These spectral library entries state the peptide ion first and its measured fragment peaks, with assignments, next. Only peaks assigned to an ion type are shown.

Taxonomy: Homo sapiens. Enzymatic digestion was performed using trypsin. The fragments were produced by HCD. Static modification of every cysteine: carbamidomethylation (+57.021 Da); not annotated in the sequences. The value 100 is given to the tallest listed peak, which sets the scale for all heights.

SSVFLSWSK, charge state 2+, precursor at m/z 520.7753
120.0808, 47 = imm F
129.1022, 14 = y1-H2O
130.0862, 6 = y1-NH3
147.0763, 47 = a2
147.1127, 16 = y1
157.0607, 13 = b2-H2O
159.0915, 36 = imm W
175.0712, 47 = b2
216.1342, 13 = y2-H2O
219.1491, 28 = VF-CO internal
233.1646, 18 = FL-CO internal
234.1447, 64 = y2
246.1234, 13 = SW-CO internal
247.1440, 15 = VF internal
256.1289, 65 = b3-H2O
261.1597, 20 = FL internal
274.1185, 19 = SW internal
274.1396, 14 = b3
330.1810, 12 = FLS-H2O internal
348.1915, 23 = FLS internal
420.2237, 46 = y3
489.2457, 9 = y4-H2O
507.2557, 83 = y4
602.3300, 7 = y5-H2O
620.3403, 66 = y5
749.3993, 6 = y6-H2O
767.4088, 100 = y6
866.4781, 19 = y7
P(correct): 0.99

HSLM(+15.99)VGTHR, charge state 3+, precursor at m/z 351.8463
110.0717, 45 = imm H
158.0925, 3 = y1-NH3
173.1285, 8 = SL-CO internal
175.1191, 35 = y1
201.1236, 3 = SL internal
225.0982, 28 = b2
235.6268, 3 = y4++
243.1123, 9 = b4++
312.1789, 19 = y2
320.1723, 10 = b3-H2O
338.1826, 50 = b3
345.8439, 5 = precursor-H2O+++
395.2124, 3 = y3-H2O
413.2266, 41 = y3
421.2201, 17 = b4-CH4SO
452.2363, 28 = y4-H2O
467.2102, 8 = b4-H2O
470.2476, 100 = y4
485.2178, 68 = b4
551.3048, 14 = y5-H2O
569.3157, 36 = y5
P(correct): 0.99